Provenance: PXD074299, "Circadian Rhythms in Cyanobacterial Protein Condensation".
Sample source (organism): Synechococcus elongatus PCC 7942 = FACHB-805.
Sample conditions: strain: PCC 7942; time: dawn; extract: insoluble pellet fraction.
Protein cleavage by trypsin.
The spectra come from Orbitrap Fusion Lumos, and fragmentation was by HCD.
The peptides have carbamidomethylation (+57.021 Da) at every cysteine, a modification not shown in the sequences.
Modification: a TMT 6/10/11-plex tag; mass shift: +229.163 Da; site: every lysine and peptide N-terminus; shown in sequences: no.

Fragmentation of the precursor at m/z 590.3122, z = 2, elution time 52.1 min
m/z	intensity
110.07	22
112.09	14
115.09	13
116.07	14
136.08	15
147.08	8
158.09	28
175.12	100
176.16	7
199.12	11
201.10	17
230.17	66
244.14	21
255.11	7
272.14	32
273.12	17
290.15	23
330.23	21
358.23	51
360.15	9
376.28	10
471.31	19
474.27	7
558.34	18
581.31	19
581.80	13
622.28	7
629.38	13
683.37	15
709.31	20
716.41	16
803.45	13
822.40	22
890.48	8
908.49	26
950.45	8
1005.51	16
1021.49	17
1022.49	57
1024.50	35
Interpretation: QISASSSN[Deamidated]R (confidence 0.99)
Theoretical neutral mass: 1178.6094 Da
Error: +0.4 ppm
Intensity explained: 64%
Backbone bonds with an ion: 8 of 8
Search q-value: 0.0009
Protein match: 3-isopropylmalate dehydratase large subunit (leuC, Q31LZ1)
Neutral mass: 1178.610 Da
Residues the ladder does not order: none
Marked peaks:
m/z 112.09: immonium R-NH3
m/z 158.09: y1-NH3
m/z 175.12: y1
m/z 230.17: cleaved tag
m/z 272.14: y2-H2O
m/z 273.12: y2-NH3
m/z 290.15: y2
m/z 330.23: a1
m/z 358.23: b1
m/z 360.15: y3-NH3
m/z 471.31: b2
m/z 558.34: b3
m/z 581.31: precursor-H2O^2
m/z 581.80: precursor-NH3^2
m/z 622.28: y6
m/z 629.38: b4
m/z 709.31: y7
m/z 716.41: b5
m/z 803.45: b6
m/z 822.40: y8
m/z 890.48: b7
m/z 1005.51: b8